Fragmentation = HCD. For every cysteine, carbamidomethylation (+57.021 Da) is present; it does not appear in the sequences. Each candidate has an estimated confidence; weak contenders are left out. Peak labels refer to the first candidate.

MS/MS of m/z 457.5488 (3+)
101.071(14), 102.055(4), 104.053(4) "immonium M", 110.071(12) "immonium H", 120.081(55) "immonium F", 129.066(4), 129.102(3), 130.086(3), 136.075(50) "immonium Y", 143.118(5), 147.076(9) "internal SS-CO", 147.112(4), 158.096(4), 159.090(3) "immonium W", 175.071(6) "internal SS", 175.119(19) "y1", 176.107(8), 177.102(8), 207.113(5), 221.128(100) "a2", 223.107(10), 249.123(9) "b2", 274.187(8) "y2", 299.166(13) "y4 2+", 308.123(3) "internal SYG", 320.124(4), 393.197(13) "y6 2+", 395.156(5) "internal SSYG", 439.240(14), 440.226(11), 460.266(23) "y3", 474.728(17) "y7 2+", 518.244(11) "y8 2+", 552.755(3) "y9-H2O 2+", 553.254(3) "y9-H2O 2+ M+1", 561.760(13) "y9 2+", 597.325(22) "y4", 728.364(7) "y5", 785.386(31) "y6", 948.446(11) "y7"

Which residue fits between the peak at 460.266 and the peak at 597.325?
The two peaks differ by 137.059; this matches histidine (H), residue mass 137.059.

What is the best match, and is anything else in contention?
TFSSYGMHWVR
Confidence: 99%

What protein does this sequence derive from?
Immunoglobulin heavy variable 3-30-5 (IGHV3-30-5, P0DP03), residues 47 to 57; it is shared, with other genes numbering 2.

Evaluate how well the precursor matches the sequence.
The calculated m/z equals 457.5485; accordingly, the error equals +0.6 ppm.